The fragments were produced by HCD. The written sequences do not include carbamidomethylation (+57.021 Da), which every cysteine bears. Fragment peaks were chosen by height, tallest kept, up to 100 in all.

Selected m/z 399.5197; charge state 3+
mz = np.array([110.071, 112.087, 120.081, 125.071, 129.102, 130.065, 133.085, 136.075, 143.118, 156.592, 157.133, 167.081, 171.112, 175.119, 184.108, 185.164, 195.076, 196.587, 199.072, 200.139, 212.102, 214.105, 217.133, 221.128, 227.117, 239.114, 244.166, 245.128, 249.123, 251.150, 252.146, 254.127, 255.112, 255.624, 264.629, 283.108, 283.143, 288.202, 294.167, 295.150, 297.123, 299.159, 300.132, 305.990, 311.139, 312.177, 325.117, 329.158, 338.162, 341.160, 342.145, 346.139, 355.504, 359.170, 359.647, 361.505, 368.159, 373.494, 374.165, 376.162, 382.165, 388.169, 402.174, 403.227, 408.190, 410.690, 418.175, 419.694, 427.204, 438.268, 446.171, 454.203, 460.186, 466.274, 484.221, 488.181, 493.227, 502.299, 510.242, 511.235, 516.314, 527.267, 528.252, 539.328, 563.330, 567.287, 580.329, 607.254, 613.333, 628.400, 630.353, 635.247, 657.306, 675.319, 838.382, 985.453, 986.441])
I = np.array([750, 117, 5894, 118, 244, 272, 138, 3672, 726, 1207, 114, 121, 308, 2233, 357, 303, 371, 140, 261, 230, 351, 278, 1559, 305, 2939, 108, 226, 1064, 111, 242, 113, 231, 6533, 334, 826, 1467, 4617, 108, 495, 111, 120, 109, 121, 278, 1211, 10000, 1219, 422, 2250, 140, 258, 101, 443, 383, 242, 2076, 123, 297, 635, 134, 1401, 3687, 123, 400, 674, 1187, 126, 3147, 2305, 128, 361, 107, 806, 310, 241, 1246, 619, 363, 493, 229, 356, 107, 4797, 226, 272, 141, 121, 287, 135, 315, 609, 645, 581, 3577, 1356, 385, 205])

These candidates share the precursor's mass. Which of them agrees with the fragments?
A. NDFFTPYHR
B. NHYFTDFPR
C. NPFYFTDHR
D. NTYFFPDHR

Best fit: C
b and y ions that find a matching peak: 3 for A, 1 for B, 15 for C and 5 for D.

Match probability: 0.99
Interpreted peaks: y2 = 312.177; immonium F = 120.081; y4 = 528.252; internal FY-CO = 283.143; immonium Y = 136.075; y5 = 675.319; y6++ = 419.694; y3 = 427.204; y5++ = 338.162; y1 = 175.119; y8+++ = 361.505; internal PF-CO = 217.133; y6 = 838.382; internal FY = 311.139; y2++ = 156.592; y6-H2O++ = 410.690; internal PF = 245.128; y4++ = 264.629; immonium H = 110.071; internal PFY = 408.190; y7++ = 493.227; y5-H2O = 657.306; y2-H2O = 294.167; y4-H2O = 510.242; y5-H2O++ = 329.158; y7 = 985.453; b3 = 359.170; b2-NH3 = 195.076; a2 = 184.108; b2 = 212.102; y4-H2O++ = 255.624; internal FT-CO = 221.128; y3++ = 214.105; b3-NH3 = 342.145; y7-H2O++ = 484.221; b3-H2O = 341.160; immonium R-NH3 = 112.087; y2-NH3 = 295.150; internal FT = 249.123